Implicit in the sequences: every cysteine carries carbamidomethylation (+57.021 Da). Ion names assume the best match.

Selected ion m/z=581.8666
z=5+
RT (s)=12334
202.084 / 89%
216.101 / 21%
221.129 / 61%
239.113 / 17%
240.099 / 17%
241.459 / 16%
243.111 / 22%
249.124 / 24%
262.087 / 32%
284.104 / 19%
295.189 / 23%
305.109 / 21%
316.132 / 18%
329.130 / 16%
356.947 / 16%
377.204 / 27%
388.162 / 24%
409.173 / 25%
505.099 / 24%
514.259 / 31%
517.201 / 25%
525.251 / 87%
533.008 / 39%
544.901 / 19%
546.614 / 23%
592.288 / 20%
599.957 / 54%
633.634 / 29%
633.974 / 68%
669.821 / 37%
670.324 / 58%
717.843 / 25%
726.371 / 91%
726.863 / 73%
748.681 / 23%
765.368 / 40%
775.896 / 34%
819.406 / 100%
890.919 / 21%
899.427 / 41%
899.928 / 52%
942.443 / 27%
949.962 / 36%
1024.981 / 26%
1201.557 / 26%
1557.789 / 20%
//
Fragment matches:
377.204 y3
514.259 y4
765.368 y6
1201.557 y10
669.821 y11++
726.371 y12++
775.896 y13++
819.406 y14++
546.614 y14+++
899.427 y15++
599.957 y15+++
949.962 y16++
633.634 y16+++
202.084 b2
388.162 b3
517.201 b4
249.124 y4-NH3++
592.288 y10-H2O++
717.843 y12-NH3++
890.919 y15-NH3++
216.101 internal NT
239.113 internal HT
243.111 internal AGN
262.087 internal TC
316.132 internal WE
670.324 y11++ isotope
899.928 y15++ isotope
Possible sequences:
#1 SNWEAGNTFTCSVLHEGLHNHHTEK [99%]
Chemical formula: C124H181N39O41S | Monoisotopic mass: 2904.2998 Da | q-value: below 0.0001 | Observed mass: 2904.297 Da

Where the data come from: The protein sample was treated with trypsin for digestion. Fragmentation by HCD; spectra measured on Q Exactive HF.